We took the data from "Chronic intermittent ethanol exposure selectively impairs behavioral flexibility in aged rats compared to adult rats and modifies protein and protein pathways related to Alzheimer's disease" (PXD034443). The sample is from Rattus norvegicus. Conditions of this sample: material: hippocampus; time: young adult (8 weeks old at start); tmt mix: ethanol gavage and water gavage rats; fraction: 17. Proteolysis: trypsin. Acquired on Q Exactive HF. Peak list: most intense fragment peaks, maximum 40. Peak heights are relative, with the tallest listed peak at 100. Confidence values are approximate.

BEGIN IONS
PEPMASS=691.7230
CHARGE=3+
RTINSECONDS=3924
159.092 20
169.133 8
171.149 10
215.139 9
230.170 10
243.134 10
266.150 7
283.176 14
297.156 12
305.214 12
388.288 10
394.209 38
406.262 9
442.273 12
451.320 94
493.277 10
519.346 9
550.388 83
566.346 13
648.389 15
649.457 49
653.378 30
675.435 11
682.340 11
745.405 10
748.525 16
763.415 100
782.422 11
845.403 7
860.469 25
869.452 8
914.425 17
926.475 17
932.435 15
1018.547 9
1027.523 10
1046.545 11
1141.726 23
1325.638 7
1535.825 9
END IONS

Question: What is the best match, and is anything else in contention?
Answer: LEEGGPVYSPPAQVVVK[TMTpro], probability 99%

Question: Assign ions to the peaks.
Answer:
215.139,a_2
243.134,b_2
266.150,PPA internal
297.156,PAQ internal
305.214,intact tag
394.209,PPAQ internal
451.320,y_1
493.277,PPAQV internal
550.388,y_2
649.457,y_3
682.340,b_7
748.525,y_4
845.403,b_8
914.425,b_9-H2O
932.435,b_9
1141.726,y_8
1325.638,b_13

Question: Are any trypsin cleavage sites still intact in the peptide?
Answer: No missed cleavages.

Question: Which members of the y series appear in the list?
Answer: y1, y2, y3, y4 and y8.

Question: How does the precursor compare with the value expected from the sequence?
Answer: The theoretical value, m/z 691.7232, yields a relative error of -0.3 ppm.